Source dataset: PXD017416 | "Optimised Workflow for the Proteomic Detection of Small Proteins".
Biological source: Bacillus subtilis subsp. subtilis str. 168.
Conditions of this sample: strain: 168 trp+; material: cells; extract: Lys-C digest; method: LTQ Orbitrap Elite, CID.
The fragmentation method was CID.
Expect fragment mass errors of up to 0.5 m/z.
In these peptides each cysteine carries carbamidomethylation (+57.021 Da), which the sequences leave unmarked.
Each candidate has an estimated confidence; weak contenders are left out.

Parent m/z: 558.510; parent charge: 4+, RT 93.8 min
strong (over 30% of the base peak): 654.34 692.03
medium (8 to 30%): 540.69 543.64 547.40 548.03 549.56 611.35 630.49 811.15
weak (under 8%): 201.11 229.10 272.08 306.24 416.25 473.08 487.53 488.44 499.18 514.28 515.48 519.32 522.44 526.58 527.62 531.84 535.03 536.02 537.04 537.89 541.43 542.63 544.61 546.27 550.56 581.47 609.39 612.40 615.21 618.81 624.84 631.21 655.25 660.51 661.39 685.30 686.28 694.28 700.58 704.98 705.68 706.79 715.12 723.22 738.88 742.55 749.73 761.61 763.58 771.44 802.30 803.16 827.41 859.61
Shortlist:
1. (+43.01)-DIAFHSMCEHHLVPFYGK	0.55
2. anything else	0.45
Neutral mass: 2230.011 Da
Fragment annotation: 272.08 b2, 514.28 y4, 549.56 y9²⁺, 611.35 y5, 612.40 y5 isotope, 630.49 y15³⁺, 654.34 y16³⁺, 692.03 y17³⁺, 811.15 b13²⁺, 859.61 b14²⁺